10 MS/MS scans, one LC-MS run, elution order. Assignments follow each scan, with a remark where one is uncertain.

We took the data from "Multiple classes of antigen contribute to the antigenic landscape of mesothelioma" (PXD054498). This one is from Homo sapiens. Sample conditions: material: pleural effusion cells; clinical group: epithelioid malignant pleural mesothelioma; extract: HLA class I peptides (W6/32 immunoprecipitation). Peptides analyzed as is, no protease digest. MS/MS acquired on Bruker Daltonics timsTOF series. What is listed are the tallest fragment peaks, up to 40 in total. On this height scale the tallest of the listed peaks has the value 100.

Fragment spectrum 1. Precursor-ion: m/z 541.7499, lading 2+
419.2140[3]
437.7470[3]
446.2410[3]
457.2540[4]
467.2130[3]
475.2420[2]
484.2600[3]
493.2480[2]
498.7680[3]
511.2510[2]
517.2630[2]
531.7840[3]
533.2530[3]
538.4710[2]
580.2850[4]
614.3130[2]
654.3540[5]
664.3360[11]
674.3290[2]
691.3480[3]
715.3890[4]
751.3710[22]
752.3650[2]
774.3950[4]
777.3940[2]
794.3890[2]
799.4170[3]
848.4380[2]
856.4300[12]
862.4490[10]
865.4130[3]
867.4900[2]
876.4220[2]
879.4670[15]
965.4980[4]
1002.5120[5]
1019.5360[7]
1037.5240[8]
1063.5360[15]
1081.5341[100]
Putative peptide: no peptide assigned

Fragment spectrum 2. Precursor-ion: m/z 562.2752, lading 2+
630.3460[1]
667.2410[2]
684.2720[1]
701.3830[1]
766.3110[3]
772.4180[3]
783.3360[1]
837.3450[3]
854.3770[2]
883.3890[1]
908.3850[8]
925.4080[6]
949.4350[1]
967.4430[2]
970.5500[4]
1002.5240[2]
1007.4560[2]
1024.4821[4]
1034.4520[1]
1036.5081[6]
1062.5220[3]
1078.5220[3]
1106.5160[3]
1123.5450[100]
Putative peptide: unidentified

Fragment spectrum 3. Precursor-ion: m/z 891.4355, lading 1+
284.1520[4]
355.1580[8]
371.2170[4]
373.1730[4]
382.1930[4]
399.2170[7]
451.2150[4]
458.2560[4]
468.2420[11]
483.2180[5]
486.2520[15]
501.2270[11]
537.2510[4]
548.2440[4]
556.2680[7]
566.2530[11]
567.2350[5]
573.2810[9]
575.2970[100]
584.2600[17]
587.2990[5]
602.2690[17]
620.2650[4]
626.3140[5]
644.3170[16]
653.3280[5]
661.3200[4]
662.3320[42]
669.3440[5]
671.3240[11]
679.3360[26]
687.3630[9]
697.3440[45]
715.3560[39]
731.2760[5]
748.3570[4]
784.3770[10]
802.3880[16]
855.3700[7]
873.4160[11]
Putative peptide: TQSPSTLSA
Assignment confidence: 0.98
Alternative assignments: n/a
Peak labels: 373.1730 = internal-SPST; 399.2170 = internal-PSTL; 483.2180 = b5-H2O; 486.2520 = internal-PSTLS; 501.2270 = b5; 575.2970 = y6; 584.2600 = b6-H2O; 602.2690 = b6; 644.3170 = y7-H2O; 662.3320 = y7; 687.3630 = a7; 697.3440 = b7-H2O; 715.3560 = b7; 784.3770 = b8-H2O; 802.3880 = b8; 873.4160 = precursor-H2O

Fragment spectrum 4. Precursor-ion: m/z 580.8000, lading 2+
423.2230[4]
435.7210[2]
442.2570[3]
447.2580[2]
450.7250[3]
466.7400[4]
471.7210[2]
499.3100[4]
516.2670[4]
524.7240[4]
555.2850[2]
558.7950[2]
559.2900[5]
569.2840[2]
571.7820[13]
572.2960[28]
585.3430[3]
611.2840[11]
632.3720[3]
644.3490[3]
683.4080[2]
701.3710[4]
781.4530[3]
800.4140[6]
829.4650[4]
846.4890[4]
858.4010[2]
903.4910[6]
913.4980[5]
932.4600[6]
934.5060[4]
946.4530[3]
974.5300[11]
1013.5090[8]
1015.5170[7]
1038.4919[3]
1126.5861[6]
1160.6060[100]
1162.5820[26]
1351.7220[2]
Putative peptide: unknown

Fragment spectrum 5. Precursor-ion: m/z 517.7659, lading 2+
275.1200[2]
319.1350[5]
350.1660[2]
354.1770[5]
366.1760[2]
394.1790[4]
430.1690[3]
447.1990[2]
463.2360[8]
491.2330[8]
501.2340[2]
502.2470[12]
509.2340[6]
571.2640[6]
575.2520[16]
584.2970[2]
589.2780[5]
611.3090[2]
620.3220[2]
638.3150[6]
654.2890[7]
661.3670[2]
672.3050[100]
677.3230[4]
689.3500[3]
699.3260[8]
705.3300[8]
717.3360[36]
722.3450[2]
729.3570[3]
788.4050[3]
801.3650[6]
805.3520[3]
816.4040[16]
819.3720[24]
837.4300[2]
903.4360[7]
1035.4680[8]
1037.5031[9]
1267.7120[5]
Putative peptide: HHGAVSQVSL
Assignment confidence: 0.80
Alternative assignments: HHLNSQVSL (0.10)
Another sequence also explains some of the peaks.
Peak labels, taking the likeliest candidate: 275.1200 = b2; 350.1660 = b7-H2O++; 502.2470 = b5; 571.2640 = b6-H2O; 589.2780 = b6; 689.3500 = a7; 699.3260 = b7-H2O; 717.3360 = b7; 788.4050 = a8; 816.4040 = b8; 903.4360 = b9
Further peaks fit a co-eluting peptide: SEFPGAQHY (2+), giving 319.1350 = y2; 447.1990 = y3; 575.2520 = y5; 672.3050 = y6; 819.3720 = y7

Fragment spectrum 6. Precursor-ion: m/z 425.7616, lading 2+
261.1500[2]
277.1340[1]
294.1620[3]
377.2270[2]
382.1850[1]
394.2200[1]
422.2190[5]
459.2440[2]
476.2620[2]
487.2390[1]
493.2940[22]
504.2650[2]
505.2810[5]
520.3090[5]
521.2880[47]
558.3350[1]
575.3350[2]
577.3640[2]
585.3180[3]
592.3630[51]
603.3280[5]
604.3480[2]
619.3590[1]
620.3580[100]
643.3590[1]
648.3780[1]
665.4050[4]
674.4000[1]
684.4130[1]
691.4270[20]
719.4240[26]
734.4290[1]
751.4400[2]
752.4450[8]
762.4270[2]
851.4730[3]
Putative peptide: HRGAVVVL
Assignment confidence: 0.85
Alternative assignments: n/a
Peak labels: 261.1500 = b5++; 277.1340 = b2-NH3; 294.1620 = b2; 394.2200 = a4; 422.2190 = b4; 493.2940 = a5; 504.2650 = b5-NH3; 521.2880 = b5; 592.3630 = a6; 603.3280 = b6-NH3; 620.3580 = b6; 691.4270 = a7; 719.4240 = b7

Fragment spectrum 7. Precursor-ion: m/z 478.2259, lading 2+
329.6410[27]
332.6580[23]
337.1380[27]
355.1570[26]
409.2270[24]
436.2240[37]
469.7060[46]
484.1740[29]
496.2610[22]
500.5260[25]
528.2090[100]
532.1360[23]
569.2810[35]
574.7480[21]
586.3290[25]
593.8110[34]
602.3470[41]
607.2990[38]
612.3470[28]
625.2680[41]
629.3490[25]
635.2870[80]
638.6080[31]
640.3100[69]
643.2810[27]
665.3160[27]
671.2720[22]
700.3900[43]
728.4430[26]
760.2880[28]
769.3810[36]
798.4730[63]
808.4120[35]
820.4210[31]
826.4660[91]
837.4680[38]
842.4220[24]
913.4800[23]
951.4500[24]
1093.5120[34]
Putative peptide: WEAVGHAW
Assignment confidence: 0.80
Alternative assignments: n/a
Peak labels: 469.7060 = precursor-NH3++; 569.2810 = y5; 640.3100 = y6; 769.3810 = y7

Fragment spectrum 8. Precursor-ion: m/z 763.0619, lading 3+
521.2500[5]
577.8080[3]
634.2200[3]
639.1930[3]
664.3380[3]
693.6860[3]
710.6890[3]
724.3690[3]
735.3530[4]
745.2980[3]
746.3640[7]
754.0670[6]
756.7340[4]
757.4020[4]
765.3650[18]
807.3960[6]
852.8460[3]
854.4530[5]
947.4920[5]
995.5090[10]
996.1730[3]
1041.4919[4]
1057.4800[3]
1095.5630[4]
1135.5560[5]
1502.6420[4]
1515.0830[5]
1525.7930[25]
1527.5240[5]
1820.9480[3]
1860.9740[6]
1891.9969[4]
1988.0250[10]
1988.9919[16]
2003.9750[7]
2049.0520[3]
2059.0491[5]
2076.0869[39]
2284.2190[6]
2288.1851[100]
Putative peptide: none found

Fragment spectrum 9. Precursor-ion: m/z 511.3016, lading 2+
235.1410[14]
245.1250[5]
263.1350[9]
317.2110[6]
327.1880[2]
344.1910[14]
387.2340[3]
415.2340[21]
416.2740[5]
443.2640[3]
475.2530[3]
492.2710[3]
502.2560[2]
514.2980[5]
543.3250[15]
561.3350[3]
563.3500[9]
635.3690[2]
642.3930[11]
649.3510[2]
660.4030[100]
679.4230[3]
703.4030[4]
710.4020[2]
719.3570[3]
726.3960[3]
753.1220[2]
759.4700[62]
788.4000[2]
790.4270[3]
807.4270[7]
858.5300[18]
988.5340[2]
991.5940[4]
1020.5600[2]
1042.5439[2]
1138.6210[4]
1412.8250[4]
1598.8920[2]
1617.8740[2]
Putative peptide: YVVPFVAKV
Assignment confidence: 0.99
Alternative assignments: n/a
Peak labels: 235.1410 = a2; 245.1250 = b2-H2O; 263.1350 = b2; 317.2110 = y3; 344.1910 = b3-H2O; 415.2340 = internal-PFVA; 416.2740 = y4; 443.2640 = internal-VVPF; 543.3250 = internal-PFVAK; 563.3500 = y5; 660.4030 = y6; 759.4700 = y7; 858.5300 = y8

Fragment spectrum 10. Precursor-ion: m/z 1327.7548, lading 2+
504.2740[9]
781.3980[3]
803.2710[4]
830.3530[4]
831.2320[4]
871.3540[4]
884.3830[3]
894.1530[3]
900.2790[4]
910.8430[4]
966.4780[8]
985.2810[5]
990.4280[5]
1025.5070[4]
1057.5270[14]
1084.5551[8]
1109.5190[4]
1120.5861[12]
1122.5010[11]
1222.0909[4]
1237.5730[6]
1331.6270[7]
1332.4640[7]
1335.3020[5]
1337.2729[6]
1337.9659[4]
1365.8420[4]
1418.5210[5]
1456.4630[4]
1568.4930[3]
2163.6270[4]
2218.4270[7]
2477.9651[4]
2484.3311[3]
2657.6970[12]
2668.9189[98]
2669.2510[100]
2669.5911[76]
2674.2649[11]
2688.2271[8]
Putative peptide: unknown